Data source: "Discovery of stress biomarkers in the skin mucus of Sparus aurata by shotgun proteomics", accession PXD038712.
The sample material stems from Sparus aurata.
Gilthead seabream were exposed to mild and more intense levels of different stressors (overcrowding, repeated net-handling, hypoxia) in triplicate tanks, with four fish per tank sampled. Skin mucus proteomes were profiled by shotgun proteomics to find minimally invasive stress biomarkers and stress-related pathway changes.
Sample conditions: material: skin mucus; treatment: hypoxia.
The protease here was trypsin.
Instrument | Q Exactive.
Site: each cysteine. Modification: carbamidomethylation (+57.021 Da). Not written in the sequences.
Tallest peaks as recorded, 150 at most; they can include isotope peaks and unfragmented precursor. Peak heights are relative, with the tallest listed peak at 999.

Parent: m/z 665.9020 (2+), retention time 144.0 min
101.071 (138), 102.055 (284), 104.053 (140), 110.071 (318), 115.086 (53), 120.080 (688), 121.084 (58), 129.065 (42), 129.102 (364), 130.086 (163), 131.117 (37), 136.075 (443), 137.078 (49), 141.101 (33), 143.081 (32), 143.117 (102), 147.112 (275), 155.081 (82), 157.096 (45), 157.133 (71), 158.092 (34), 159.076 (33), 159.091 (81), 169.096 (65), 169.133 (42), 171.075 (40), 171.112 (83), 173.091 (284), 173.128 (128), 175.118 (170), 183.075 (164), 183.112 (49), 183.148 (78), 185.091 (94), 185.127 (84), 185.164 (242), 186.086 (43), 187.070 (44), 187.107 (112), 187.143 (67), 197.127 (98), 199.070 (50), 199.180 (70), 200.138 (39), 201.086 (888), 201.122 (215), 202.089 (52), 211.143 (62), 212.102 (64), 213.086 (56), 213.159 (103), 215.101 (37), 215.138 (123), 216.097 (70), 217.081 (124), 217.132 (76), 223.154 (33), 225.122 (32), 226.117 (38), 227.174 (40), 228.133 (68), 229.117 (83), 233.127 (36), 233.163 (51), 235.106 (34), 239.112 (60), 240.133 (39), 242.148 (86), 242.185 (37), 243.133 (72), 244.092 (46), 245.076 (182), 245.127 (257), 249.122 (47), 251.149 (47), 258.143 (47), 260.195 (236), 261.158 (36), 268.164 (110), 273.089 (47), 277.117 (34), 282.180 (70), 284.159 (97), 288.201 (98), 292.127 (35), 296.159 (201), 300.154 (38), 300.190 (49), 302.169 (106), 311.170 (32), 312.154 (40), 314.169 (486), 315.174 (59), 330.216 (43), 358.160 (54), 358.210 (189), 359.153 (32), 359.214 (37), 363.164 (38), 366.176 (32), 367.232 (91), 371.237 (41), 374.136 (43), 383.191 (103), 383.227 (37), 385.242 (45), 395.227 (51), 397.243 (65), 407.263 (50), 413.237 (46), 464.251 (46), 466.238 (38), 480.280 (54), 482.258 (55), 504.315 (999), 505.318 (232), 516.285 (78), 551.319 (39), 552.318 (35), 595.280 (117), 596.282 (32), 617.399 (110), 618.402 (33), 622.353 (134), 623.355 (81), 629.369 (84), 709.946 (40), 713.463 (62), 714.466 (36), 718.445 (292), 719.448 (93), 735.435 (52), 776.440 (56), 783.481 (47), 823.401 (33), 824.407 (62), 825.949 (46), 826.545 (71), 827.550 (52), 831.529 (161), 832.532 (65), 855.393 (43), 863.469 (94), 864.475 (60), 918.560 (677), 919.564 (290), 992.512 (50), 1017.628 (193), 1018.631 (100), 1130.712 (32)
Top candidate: EALVSITLPFIK
Match confidence: very high
PTMs: none | Elemental formula: C64H107N13O17 | Explained intensity: 62% | Bond coverage: 10 of 11 | From protein: Niban apoptosis regulator 1a (niban1a, A0A671URX7) | Protein positions: 494-505 | Taxon: Sparus aurata
Annotation: a1 (102.06), Imm-F (120.08), Imm-F M+1 (121.08), y1-H2O (129.10), y1-NH3 (130.09), y1 (147.11), internal AL-CO (157.13), internal VS-H2O (169.10), a2 (173.09), internal SI-CO (173.13), b2-H2O (183.08), internal SI-H2O (183.11), internal LP-CO (183.15), internal AL (185.13), internal LV-CO (185.16), internal VS (187.11), internal IT-CO (187.14), internal IT-H2O (197.13), b2 (201.09), internal SI (201.12), b2 M+1 (202.09), internal LP (211.14), internal LV (213.16), internal IT (215.14), internal PF-CO (217.13), internal FI-CO (233.16), y2-H2O (242.19), internal PF (245.13), y2 (260.20), internal FI (261.16), internal LVS-H2O (282.18), internal SIT-H2O (284.16), b3-H2O (296.16), internal LVS (300.19), internal SIT (302.17), b3 (314.17), b3 M+1 (315.17), internal LPF (358.21), internal LPF M+1 (359.21), a4 (385.24), b4-H2O (395.23), y3 (407.26), b4 (413.24), b5-H2O (482.26), y4 (504.32), y4 M+1 (505.32), y5 (617.40), y5 M+1 (618.40), y6 (718.45), y6 M+1 (719.45), y7 (831.53), y7 M+1 (832.53), y8 (918.56), y8 M+1 (919.56), y9 (1017.63), y9 M+1 (1018.63), y10 (1130.71)